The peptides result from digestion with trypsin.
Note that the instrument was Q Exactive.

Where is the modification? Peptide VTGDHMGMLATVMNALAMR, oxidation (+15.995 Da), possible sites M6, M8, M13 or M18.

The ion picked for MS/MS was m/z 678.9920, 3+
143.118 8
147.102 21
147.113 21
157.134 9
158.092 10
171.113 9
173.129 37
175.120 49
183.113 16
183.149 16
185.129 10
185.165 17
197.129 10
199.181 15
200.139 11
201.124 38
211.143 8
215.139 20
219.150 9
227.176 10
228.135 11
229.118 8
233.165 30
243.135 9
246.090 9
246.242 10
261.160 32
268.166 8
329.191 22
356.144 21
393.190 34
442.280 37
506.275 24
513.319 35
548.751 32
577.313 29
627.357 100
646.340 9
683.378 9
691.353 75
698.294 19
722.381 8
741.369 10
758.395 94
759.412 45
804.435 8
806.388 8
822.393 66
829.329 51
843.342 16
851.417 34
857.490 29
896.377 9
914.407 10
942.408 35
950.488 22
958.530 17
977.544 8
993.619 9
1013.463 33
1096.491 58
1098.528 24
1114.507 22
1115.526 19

Ion(s) y3 at 393.190, y5 at 577.313 and y6 at 691.353: match for M18, no match for M13. Localization to M18 is in line with y6 at 691.353, y7 at 822.393 and b8 at 829.329; localization to M8 is not. Fits M18, not M6: y6 at 691.353, y7 at 822.393 and b8 at 829.329. So it is M18: VTGDHMGMLATVMNALAM[+15.9949]R.

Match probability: 99%
Assignments: 157.134 is int LA-CO; 158.092 is y1-NH3; 173.129 is a2; 175.120 is y1; 183.113 is b2-H2O; 185.129 is int LA; 201.124 is b2; 246.090 is int MN; 329.191 is y3-CH4SO; 393.190 is y3; 442.280 is y4-CH4SO; 506.275 is y4; 548.751 is b11-H2O++; 577.313 is y5; 627.357 is y6-CH4SO; 691.353 is y6; 698.294 is b7; 758.395 is y7-CH4SO; 822.393 is y7; 829.329 is b8; 942.408 is b9; 1013.463 is b10; 1096.491 is b11-H2O; 1114.507 is b11